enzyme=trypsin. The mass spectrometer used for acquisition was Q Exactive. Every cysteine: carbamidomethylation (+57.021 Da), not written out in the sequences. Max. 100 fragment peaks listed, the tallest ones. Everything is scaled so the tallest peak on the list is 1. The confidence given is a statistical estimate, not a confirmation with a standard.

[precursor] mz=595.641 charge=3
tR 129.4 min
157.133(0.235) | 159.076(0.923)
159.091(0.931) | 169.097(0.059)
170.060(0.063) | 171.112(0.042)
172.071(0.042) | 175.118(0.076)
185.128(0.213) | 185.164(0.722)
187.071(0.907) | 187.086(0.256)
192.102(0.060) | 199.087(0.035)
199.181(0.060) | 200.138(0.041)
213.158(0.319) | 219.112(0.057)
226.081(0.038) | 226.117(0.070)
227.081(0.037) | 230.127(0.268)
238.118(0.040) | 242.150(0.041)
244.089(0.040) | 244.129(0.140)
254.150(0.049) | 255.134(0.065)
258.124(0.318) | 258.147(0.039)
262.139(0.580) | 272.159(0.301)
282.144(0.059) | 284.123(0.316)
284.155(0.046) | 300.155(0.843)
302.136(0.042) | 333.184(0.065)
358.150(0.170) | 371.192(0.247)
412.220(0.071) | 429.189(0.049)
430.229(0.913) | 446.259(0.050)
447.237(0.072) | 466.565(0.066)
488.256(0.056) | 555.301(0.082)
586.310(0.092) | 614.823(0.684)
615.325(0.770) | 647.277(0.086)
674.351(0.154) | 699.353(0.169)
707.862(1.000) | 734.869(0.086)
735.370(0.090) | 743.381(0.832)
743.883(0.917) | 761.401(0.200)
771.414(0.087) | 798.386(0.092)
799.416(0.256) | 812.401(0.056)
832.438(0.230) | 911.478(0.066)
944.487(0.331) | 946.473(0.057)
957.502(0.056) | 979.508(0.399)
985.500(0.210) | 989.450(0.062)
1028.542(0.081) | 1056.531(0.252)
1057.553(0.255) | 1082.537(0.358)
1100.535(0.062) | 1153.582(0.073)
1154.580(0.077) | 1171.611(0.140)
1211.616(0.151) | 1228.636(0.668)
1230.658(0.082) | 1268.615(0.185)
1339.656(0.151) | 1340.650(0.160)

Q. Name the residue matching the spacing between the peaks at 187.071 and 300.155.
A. A gap of 113.084 fits leucine or isoleucine (L/I), residue mass 113.084.

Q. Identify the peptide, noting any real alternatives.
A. DAIAWGNINRPFPADK (99%)

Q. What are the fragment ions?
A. AI-CO internal 157.13, a(2)+ 159.08, W immonium 159.09, PA internal 169.10, GN internal 172.07, AI internal 185.13, b(2)+ 187.07, AW-CO internal 230.13, y(2)-H2O+ 244.13, AW internal 258.12, y(2)+ 262.14, a(3)+ 272.16, b(3)-H2O+ 282.14, PAD internal 284.12, b(3)+ 300.16, WGN internal 358.15, b(4)+ 371.19, y(4)-H2O+ 412.22, AWGN internal 429.19, y(4)+ 430.23, y(10)++ 586.31, y(11)++ 614.82, y(11)++ isotope 615.33, y(6)+ 674.35, y(12)-NH3++ 699.35, y(12)++ 707.86, y(13)-NH3++ 734.87, y(13)-NH3++ isotope 735.37, y(13)++ 743.38, y(13)++ isotope 743.88, y(8)+ 944.49, y(10)+ 1171.61, y(11)-NH3+ 1211.62, y(11)+ 1228.64

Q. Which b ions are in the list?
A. b2, b3 and b4.

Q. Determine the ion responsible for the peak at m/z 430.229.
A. m/z 430.229 represents y(4)+, namely the last 4 residues (PADK), charge 1+.

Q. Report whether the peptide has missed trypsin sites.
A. No missed cleavages.